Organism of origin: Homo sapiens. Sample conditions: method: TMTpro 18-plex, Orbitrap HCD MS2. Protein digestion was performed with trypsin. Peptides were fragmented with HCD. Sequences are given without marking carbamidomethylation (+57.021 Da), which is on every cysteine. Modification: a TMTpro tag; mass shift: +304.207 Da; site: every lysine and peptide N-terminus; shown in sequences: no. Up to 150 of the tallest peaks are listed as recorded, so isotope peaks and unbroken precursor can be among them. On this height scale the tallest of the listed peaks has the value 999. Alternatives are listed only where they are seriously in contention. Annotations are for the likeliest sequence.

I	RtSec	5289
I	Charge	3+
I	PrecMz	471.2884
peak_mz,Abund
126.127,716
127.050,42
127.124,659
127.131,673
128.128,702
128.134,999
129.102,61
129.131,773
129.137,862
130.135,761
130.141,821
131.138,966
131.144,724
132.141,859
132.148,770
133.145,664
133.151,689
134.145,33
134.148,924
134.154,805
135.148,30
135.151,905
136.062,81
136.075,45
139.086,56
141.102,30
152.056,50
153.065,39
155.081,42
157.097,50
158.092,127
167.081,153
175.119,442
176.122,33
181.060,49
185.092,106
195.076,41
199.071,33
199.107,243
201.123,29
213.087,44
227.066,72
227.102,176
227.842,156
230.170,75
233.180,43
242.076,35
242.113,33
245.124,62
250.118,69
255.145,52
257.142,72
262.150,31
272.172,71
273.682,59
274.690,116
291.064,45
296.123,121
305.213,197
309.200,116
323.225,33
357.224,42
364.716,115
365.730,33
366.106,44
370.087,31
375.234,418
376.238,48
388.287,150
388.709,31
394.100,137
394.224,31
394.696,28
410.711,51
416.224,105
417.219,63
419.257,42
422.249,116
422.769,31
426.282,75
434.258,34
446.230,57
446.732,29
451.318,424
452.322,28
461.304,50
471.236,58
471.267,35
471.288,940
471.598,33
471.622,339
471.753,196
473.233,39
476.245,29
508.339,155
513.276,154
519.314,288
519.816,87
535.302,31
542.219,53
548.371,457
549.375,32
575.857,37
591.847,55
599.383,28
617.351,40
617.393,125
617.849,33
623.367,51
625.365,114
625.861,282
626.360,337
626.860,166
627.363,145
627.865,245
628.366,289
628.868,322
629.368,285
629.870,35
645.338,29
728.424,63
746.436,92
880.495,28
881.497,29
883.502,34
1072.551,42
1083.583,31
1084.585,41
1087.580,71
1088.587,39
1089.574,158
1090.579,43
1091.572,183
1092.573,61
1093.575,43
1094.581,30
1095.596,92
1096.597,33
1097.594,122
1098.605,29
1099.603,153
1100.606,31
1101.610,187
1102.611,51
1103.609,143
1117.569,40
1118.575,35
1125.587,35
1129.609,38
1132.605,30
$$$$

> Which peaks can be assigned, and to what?
175.119: y1 +R | 262.150: y2 +S | 375.234: y3 +L | 419.257: b1 +N | 426.282: b2(2+) +K | 519.314: b4(2+) +AD | 575.857: b5(2+) +L | 158.092: y1-17 | 245.124: y2-17 | 357.224: y3-18 | 473.233: y4-17 | 471.288: precursor(3+) | 305.213: intact tag | 126.127: reporter | 127.124: reporter | 127.131: reporter | 128.128: reporter | 128.134: reporter | 129.131: reporter | 129.137: reporter | 130.135: reporter | 130.141: reporter | 131.138: reporter | 131.144: reporter | 132.141: reporter | 132.148: reporter | 133.145: reporter | 133.151: reporter | 134.145: reporter | 134.148: reporter | 134.154: reporter | 135.148: reporter | 135.151: reporter | 176.122: y1 iso1 | 376.238: y3 iso1 | 471.622: precursor(3+) iso1 | 519.816: b4(2+) iso1

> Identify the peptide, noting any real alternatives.
NKADLSR 0.95

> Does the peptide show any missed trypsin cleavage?
The peptide has 1, after K2.

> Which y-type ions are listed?
y1, y2 and y3.

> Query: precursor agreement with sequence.
Theory gives m/z 471.2886; the error is then -0.5 ppm.

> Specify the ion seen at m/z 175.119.
m/z 175.119 is labelled y1, which refers to the last residue (R), charge 1+.